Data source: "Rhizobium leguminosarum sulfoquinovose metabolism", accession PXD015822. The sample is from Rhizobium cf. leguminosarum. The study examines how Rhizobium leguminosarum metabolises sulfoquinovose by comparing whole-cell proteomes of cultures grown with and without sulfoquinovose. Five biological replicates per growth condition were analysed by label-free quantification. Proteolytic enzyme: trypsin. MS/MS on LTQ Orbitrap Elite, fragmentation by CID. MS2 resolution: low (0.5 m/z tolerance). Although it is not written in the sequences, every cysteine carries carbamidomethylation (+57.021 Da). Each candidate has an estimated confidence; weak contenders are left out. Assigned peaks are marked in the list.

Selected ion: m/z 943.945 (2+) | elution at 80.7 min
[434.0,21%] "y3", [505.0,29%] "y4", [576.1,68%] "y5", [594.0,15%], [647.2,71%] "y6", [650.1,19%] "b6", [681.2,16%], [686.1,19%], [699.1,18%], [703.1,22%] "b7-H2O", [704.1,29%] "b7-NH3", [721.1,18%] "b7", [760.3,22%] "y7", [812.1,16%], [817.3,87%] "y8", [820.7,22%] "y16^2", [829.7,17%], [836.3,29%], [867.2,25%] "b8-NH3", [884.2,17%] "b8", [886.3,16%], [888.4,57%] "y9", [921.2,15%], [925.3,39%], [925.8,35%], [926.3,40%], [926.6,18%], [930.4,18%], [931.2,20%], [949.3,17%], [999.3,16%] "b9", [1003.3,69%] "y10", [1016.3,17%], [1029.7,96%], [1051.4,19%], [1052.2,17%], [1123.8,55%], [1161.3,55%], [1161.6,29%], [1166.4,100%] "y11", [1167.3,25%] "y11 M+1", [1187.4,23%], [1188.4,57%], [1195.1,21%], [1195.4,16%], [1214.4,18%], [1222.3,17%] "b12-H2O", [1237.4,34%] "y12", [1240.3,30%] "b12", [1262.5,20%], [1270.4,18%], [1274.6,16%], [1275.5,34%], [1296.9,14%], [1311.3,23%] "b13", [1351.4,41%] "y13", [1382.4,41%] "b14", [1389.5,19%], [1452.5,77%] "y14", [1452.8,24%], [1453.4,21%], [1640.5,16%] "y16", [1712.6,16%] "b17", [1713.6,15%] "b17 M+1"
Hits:
#1 FVGMTNAYDAGLAAAMQR 99%
Modifications: none; Bond coverage: 14 of 17; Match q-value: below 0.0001; Measured neutral mass: 1885.875 Da; Residues the ladder does not order: F1-V2, G3-M4, M16-Q17